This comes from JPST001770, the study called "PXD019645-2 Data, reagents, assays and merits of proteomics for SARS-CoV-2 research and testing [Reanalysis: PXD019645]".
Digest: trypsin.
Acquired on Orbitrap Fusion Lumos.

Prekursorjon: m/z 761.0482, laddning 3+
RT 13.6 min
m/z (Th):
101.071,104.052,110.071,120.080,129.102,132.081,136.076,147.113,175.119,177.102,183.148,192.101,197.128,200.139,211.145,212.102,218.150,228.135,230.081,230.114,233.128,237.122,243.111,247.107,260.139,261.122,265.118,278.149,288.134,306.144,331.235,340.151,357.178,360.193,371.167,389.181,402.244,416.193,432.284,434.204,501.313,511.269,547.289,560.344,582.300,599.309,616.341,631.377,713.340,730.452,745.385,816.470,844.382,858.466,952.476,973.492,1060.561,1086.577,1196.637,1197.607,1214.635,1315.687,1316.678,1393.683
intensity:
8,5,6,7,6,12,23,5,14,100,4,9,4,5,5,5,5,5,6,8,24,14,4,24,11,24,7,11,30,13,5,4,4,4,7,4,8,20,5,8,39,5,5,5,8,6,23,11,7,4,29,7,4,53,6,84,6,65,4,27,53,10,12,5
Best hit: YTLPLYHAMMGGSEVAQTLAK [90%]
Monoisotopic mass: 2280.1283 Da | Mass error: -2.4 ppm | Matched intensity: 17% | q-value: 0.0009 | Measured neutral mass: 2280.123 Da | Residues the ladder does not order: Y1-T2, P4-H7, A8-M10, G11-E14
Ions assigned: y1 +K at 147.113; y2 +A at 218.150; y3 +L at 331.235; y4 +T at 432.284; y5 +Q at 560.344; y6 +A at 631.377; y7 +V at 730.452; y11 at 1060.561; y14 +AMM at 1393.683; y18++ at 952.476; b2 +YT at 265.118; y1-H2O at 129.102; y2-H2O at 200.139; b2-H2O at 247.107; b3-H2O at 360.193; a2 at 237.122; Q immonium at 101.071; M immonium at 104.052; H immonium at 110.071; Y immonium at 136.076